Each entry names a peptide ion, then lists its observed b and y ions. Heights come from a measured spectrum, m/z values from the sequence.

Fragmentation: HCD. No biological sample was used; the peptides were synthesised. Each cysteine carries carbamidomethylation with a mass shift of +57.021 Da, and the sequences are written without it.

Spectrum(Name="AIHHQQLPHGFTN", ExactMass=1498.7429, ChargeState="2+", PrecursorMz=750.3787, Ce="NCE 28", Mz=[133.061, 322.187, 459.246, 531.783, 560.294, 575.257, 589.789, 633.828, 658.318, 672.310, 684.352, 714.860, 715.363, 785.394, 828.448, 1041.511, 1062.559, 1178.570], height=[186, 697, 264, 393, 790, 313, 268, 729, 889, 1000, 431, 174, 433, 218, 934, 261, 331, 400], annotation=["y1", "b3", "b4", "b9++", "b10++", "y5", "y10++", "b11++", "y11++", "y6", "b12++", "y12++", "b6", "y7", "b7", "y9", "b9", "y10"])

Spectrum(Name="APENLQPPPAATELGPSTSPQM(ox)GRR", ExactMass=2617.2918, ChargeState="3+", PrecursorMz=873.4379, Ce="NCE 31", Mz=[169.097, 175.119, 298.140, 388.242, 412.183, 424.214, 525.267, 535.277, 566.780, 595.291, 651.833, 653.325, 716.354, 750.378, 760.388, 766.878, 802.396, 837.915, 847.420, 847.431, 886.441, 934.968, 944.484, 983.494, 1015.521, 1047.523, 1086.558, 1104.066, 1161.087, 1222.597, 1225.608, 1302.658], height=[56, 41, 52, 4, 109, 3, 187, 6, 4, 8, 16, 206, 6, 8, 4, 8, 6, 4, 5, 5, 38, 117, 3, 1000, 53, 94, 5, 36, 25, 3, 15, 3], annotation=["b2", "y1", "b3", "y3", "b4", "y7++", "b5", "y4", "y10++", "y11++", "y12++", "b6", "y13++", "b7", "y6", "y14++", "y15++", "y16++", "y7", "b8", "y17++", "y18++", "b9", "y19++", "b10", "y20++", "b11", "y21++", "y22++", "b24++", "y23++", "y12"])

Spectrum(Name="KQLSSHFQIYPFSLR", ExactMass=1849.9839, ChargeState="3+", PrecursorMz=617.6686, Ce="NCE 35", Mz=[175.119, 257.161, 261.655, 288.203, 310.182, 341.188, 370.245, 375.235, 391.713, 414.722, 457.277, 478.751, 522.303, 535.293, 544.309, 585.819, 616.825, 619.356, 654.348, 665.351, 681.368, 697.864, 741.380, 782.420, 797.922, 828.436, 861.952, 895.504, 956.495, 1023.562, 1069.579, 1170.631, 1232.642, 1307.690], height=[187, 35, 6, 42, 170, 160, 24, 70, 37, 148, 11, 427, 105, 83, 65, 8, 26, 1000, 68, 16, 190, 27, 52, 522, 118, 100, 37, 331, 46, 240, 29, 157, 10, 13], annotation=["y1", "b2", "y4++", "y2", "y5++", "b6++", "b3", "y3", "y6++", "b7++", "b4", "b8++", "y4", "b9++", "b5", "y9++", "b10++", "y5", "y10++", "b11++", "b6", "y11++", "y12++", "y6", "y13++", "b7", "y14++", "y7", "b8", "y8", "b9", "y9", "b10", "y10"])

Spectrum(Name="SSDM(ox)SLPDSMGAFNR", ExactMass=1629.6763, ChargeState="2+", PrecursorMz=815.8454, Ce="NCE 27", Mz=[175.119, 289.162, 290.098, 436.230, 437.134, 497.724, 524.166, 564.289, 637.250, 695.329, 782.361, 897.388, 994.441, 1107.525, 1194.557], height=[15, 18, 34, 30, 41, 18, 44, 51, 46, 31, 92, 19, 1000, 74, 83], annotation=["y1", "y2", "b3", "y3", "b4", "y9++", "b5", "y5", "b6", "y6", "y7", "y8", "y9", "y10", "y11"])

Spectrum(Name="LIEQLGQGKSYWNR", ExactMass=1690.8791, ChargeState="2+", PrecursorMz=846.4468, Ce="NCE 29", Mz=[175.119, 227.175, 289.162, 356.218, 475.241, 484.277, 484.282, 548.270, 597.361, 604.812, 638.305, 668.841, 725.337, 733.363, 782.441, 789.905, 853.432, 910.453, 1038.512, 1095.533, 1208.617, 1336.676, 1465.718], height=[134, 282, 59, 161, 101, 302, 302, 54, 125, 162, 53, 203, 368, 696, 65, 211, 139, 387, 172, 1000, 447, 157, 200], annotation=["y1", "b2", "y2", "b3", "y3", "b4", "b9++", "y9++", "b5", "y10++", "y4", "y11++", "y5", "y12++", "b7", "y13++", "y6", "y7", "y8", "y9", "y10", "y11", "y12"])

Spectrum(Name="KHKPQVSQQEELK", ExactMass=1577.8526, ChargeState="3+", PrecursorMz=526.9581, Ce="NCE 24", Mz=[147.113, 246.158, 260.197, 266.161, 310.187, 323.674, 359.722, 387.703, 389.239, 394.256, 403.238, 431.219, 467.267, 480.753, 518.282, 531.296, 544.783, 593.309, 595.817, 619.367, 646.341, 657.357, 660.339, 716.881, 718.436, 725.886, 774.399, 861.431, 960.500, 1088.558, 1185.611], height=[61, 2, 162, 140, 20, 2, 121, 5, 21, 25, 52, 12, 32, 6, 17, 28, 2, 95, 44, 7, 39, 154, 272, 128, 12, 1000, 29, 82, 21, 2, 94], annotation=["y1", "b4++", "y2", "b2", "b5++", "y5++", "b6++", "y6++", "y3", "b3", "b7++", "y7++", "b8++", "y8++", "y4", "b9++", "y9++", "y10++", "b10++", "b5", "y5", "y11++", "b11++", "b12++", "b6", "y12++", "y6", "y7", "y8", "y9", "y10"])